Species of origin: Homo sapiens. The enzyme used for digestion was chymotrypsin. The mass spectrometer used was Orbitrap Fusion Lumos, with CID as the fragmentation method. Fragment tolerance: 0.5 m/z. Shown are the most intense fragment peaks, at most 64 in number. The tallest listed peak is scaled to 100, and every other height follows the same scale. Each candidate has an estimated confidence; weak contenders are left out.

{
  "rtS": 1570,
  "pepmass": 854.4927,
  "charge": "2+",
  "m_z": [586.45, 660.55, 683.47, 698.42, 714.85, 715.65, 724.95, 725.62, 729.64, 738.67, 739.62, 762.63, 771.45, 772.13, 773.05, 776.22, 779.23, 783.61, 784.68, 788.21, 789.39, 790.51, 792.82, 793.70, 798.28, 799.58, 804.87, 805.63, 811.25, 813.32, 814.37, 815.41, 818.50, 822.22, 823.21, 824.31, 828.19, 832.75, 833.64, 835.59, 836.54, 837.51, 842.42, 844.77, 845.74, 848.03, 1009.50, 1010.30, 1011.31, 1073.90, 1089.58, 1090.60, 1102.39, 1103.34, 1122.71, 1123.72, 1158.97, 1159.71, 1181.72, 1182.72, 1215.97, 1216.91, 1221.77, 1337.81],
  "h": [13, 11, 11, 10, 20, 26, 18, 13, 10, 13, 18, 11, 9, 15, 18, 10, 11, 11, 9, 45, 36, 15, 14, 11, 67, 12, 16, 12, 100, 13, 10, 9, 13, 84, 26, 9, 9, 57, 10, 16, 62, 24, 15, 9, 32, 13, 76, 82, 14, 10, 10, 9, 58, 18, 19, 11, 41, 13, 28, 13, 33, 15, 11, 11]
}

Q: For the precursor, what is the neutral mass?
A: The expression (m/z − 1.00728) × 2 evaluates to 1706.971 Da.

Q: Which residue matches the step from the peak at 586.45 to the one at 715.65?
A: The match is glutamate (E): gap 129.20, residue mass 129.04.

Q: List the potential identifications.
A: TIRGVPQQIEVARQL
Estimated confidence: 99%

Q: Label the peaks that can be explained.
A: 586.45 -> y5 | 715.65 -> y6 | 1181.72 -> y10 | 1337.81 -> y12 | 1122.71 -> b10 | 1221.77 -> b11 | 698.42 -> y6-NH3 | 845.74 -> parent-H2O++ | 1123.72 -> b10 13C | 1182.72 -> y10 13C

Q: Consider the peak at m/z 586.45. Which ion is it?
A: m/z: 586.45 | Ion: y5 | Description: the last 5 residues (VARQL), charge 1+

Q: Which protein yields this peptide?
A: Far upstream element-binding protein 3 (FUBP3, Q96I24), residues 406 to 420.